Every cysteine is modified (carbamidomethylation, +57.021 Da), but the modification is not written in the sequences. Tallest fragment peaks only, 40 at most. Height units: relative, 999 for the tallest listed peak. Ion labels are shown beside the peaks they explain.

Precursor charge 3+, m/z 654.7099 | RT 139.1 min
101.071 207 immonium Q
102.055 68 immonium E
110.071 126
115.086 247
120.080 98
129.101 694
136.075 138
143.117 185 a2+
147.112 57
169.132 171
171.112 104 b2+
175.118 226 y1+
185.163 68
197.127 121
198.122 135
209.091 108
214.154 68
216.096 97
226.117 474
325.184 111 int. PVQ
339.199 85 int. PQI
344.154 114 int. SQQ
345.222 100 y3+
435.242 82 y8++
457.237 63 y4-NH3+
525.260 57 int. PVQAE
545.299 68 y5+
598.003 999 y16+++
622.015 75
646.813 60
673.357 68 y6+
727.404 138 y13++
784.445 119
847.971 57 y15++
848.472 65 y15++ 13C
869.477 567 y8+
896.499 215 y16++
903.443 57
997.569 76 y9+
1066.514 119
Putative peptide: VAPQISQQLKPVQAEIGR
Conf.: 0.99
Competing matches: n/a
Modified residues: none
Chemical formula: C86H148N26O26
Precursor mass error: +1.0 ppm
Backbone bonds with an ion: 9 of 17
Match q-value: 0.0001
Protein match: Prion-like-, putative (Bma-ketn-1, A0A4E9FQM8)
Order taken from the database: V1-A2, Q4-I5, S6-L9, P11-V12, A14-E15, I16-G17

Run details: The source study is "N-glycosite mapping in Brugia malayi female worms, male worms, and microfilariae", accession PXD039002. The sample was sourced from Brugia malayi. The sample: material: whole worms; time: adult male; treatment: PNGase F deglycosylation in 18O water; extract: total tryptic peptides (no enrichment). Protease used: trypsin. The instrument was Q Exactive.